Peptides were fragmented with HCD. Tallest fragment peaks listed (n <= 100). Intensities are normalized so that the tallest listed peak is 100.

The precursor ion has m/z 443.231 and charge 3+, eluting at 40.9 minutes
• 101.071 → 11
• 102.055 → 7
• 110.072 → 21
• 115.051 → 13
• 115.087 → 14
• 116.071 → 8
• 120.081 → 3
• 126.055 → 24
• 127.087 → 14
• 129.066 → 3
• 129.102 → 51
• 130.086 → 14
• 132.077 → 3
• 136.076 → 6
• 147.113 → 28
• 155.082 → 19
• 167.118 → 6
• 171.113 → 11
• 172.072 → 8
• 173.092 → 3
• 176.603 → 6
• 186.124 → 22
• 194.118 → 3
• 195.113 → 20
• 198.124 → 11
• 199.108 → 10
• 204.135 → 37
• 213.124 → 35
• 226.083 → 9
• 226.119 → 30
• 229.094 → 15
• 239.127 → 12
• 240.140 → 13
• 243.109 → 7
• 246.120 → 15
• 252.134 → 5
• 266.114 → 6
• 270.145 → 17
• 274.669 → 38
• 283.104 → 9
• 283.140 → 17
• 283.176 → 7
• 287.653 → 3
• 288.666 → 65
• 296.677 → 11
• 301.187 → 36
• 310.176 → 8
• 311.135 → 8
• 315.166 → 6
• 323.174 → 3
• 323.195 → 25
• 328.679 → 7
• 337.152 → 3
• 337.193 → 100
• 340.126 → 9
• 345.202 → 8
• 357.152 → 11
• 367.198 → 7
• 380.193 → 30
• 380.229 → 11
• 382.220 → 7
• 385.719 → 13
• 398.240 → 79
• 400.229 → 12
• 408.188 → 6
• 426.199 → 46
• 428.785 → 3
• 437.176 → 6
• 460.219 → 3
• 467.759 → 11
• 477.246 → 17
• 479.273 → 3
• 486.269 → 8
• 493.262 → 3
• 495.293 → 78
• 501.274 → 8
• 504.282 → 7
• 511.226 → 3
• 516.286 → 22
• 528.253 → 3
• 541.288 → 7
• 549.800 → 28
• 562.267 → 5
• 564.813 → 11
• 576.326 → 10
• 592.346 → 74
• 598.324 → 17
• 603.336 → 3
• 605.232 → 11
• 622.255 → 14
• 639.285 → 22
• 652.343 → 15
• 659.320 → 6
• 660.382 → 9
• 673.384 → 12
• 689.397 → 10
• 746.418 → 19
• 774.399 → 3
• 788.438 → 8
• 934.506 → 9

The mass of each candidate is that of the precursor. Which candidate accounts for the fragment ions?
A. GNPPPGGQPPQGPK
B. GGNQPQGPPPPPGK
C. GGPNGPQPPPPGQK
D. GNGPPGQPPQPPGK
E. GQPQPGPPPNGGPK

B, peptide GGNQPQGPPPPPGK.

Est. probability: 0.99
Identified fragments:
y1: 147.11
y2: 204.14
y3: 301.19
y4: 398.24
y5: 495.29
y6: 592.35
y6++: 296.68
y7: 689.40
y7++: 345.20
y8: 746.42
y10++: 486.27
b2: 115.05
b3: 229.09
b4: 357.15
b7: 639.29
y1-H2O: 129.10
y1-NH3: 130.09
y2-H2O: 186.12
y3-H2O: 283.18
y4-H2O: 380.23
b4-NH3: 340.13
b5-NH3: 437.18
b7-NH3: 622.26
internal GPP: 252.13
internal PQG: 283.14
internal PQGP: 380.19
internal PQGPP: 477.25
Q immonium: 101.07